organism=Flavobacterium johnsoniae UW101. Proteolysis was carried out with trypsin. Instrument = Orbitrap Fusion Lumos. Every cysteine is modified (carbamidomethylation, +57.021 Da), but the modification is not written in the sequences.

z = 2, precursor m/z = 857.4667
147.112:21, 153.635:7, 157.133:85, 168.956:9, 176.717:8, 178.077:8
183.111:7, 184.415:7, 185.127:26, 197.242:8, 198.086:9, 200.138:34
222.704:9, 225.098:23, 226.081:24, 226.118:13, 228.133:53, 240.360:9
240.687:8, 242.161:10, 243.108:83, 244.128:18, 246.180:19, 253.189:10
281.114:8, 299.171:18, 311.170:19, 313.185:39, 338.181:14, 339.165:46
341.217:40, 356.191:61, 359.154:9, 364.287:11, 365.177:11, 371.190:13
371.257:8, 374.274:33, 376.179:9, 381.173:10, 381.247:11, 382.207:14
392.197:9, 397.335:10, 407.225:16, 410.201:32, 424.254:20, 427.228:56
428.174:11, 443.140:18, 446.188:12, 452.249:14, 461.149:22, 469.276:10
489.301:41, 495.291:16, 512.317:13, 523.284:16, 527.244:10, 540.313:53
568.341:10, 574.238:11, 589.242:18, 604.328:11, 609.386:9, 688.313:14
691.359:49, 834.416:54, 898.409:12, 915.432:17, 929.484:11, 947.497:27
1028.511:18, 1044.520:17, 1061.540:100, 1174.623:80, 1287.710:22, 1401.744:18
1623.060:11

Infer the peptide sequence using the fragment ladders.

Neutral mass 1712.919 Da (precursor m/z 857.4667, 2+).

Take water plus a proton (19.018) as the start and read the y series from the C-terminus:
y1 147.112: +128.094 = K
y2 246.180: +99.068 = V
y3 374.274: +128.094 = K
y4 489.301: +115.027 = D
y5 604.328: +115.027 = D
y6 691.359: +87.031 = S
y7 834.416: +143.057 = E(+14.02)
y8 947.497: +113.081 = L/I
y9 1061.540: +114.043 = N
y10 1174.623: +113.083 = L/I
y11 1287.710: +113.087 = L/I
y12 1401.744: +114.034 = N
End of the y ladder to MH+: 312.18 = an unresolved gap

b ions: N-terminus first, starting mass one proton (1.007):
b2 185.127: +184.120 = a gap (could be A + L/I, in either order)
b3 313.185: +128.058 = Q
b4 427.228: +114.043 = N
b5 540.313: +113.085 = L/I

These steps get as far as {184.120}QNLLNLE(+14.02)SDDKVK, leaving the gaps open. Mass does not tell L from I, so L stands for either.

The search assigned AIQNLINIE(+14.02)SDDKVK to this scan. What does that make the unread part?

AI accounts for the 184.120 gap (calc. 184.121).
The whole peptide comes to 1712.931 Da, against 1712.919 measured.

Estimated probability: 90%
Ions assigned:
m/z 147.112: y1
m/z 157.133: a2
m/z 185.127: b2
m/z 200.138: int(NL-28)
m/z 228.133: int(NL)
m/z 243.108: int(QN)
m/z 244.128: int(DK)
m/z 246.180: y2
m/z 313.185: b3
m/z 341.217: int(NLI)
m/z 356.191: int(IQN)
m/z 359.154: int(DDK)
m/z 371.190: int(NIE(+14.02))
m/z 374.274: y3
m/z 410.201: b4-17
m/z 427.228: b4
m/z 446.188: int(SDDK)
m/z 461.149: int(E(+14.02)SDD)
m/z 469.276: int(IQNL)
m/z 489.301: y4
m/z 512.317: a5
m/z 523.284: b5-17
m/z 540.313: b5
m/z 604.328: y5
m/z 691.359: y6
m/z 834.416: y7
m/z 929.484: y8-18
m/z 947.497: y8
m/z 1044.520: y9-17
m/z 1061.540: y9
m/z 1174.623: y10
m/z 1287.710: y11
m/z 1401.744: y12